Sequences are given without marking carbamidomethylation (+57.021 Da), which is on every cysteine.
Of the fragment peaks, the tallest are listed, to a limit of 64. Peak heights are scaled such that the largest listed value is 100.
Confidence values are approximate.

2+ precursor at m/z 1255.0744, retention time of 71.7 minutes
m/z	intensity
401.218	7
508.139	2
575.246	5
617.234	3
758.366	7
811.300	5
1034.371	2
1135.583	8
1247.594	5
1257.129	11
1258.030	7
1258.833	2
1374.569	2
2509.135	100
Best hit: NNDCIAACDQVINSGLYSIEPR
Chance of being right: 0.60
Also possible: n/a
Observed mass: 2508.134 Da
Identified fragments:
401.218  y3
617.234  b5
1034.371  b9
1135.583  y10
1374.569  b12

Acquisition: The analysed material came from Flavobacterium johnsoniae. Recorded for this sample: medium: CYE medium. Peptides were generated by digestion with trypsin. What were the spectra measured on? timsTOF Pro.